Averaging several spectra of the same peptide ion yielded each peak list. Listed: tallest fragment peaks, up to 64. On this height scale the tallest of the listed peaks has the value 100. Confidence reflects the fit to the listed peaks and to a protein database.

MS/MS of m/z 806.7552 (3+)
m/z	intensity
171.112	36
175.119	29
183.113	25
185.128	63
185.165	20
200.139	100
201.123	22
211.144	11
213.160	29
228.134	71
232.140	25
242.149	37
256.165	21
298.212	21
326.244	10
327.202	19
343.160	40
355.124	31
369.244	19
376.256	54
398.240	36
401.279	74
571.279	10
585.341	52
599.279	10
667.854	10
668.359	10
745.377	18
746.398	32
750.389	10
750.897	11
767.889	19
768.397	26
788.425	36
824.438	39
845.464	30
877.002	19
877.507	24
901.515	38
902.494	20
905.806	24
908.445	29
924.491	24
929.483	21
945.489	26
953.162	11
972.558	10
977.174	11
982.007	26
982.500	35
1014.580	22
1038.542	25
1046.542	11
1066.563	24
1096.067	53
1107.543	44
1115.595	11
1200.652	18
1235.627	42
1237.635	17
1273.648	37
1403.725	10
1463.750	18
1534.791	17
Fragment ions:
175.119,y1
745.377,y6
908.445,y7
1107.543,y9
1235.627,y10
667.854,y11^2+
1463.750,y12
1534.791,y13
767.889,y13^2+
824.438,y14^2+
924.491,y16^2+
982.007,y17^2+
1038.542,y18^2+
1096.067,y19^2+
228.134,b2
343.160,b3
571.279,b5
1066.563,b10-H2O
200.139,a2
298.212,int. IIA
668.359,y11^2+ 13C
768.397,y13^2+ 13C
982.500,y17^2+ 13C
Sequence: NLDLDSIIAEVKAQYEEIAN(+14.02)R
Estimated probability: 99%
Runners-up: none in contention
Molecular formula: C105H172N28O37
Calculated monoisotopic mass: 2417.2438 Da
Share of listed intensity explained: 41%
Residues whose order the peaks leave open: N1-L2, S6-I7, A13-Q14, E16-N20

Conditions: Sample from Escherichia coli. MS2 fragmentation method: HCD.